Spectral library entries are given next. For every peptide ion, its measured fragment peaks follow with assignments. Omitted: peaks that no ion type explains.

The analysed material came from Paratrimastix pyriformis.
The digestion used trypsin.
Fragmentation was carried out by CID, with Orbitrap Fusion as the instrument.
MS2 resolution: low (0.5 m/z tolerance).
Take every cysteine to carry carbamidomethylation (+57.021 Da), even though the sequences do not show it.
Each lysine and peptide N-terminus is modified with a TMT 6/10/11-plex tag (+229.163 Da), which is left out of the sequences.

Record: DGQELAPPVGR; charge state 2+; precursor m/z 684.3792
675.46: 1.00 parent-18^2
843.43: 0.92 b6
525.25: 0.48 y5
659.30: 0.43 b4
709.47: 0.37 y7
772.43: 0.36 b5
1023.68: 0.33 y10
596.36: 0.22 y6
345.24: 0.18 b1
508.25: 0.16 y5-17
530.33: 0.12 b3
Est. probability: 0.99

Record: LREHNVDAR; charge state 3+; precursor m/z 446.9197
547.45: 1.00 b7^2
246.24: 0.31 y2
431.21: 0.10 b5-18^2
583.15: 0.02 b8^2
Est. probability: 0.98

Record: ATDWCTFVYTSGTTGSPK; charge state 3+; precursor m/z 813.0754
801.15: 1.00 b12-18^2
983.11: 0.96 b16^2
473.34: 0.93 y2
902.00: 0.93 b14-18^2
617.45: 0.45 y4
930.59: 0.32 b15-18^2
1210.73: 0.26 b8
772.45: 0.24 b11-18^2
860.47: 0.24 b13^2
974.10: 0.23 b16-18^2
560.34: 0.22 y3
599.39: 0.14 y4-18
687.45: 0.14 b9^2
1373.78: 0.10 b9
858.55: 0.10 y7-18
718.41: 0.09 y5
474.28: 0.09 y2 13C
1111.56: 0.09 b7
700.61: 0.08 y5-18
876.67: 0.08 y7
851.44: 0.07 b13-18^2
911.04: 0.07 b14^2
945.60: 0.06 y8-18
376.39: 0.05 y1
1474.82: 0.05 b10
1211.86: 0.05 b8 13C
802.42: 0.05 y6-17
939.55: 0.05 b15^2
1209.69: 0.04 y10-18
781.35: 0.04 b11^2
1046.60: 0.03 y9-18
963.55: 0.03 y8
819.52: 0.02 y6
1374.74: 0.02 b9 13C
1561.87: 0.02 b11
719.49: 0.02 y5 13C
863.30: 0.02 b5
Est. probability: 0.99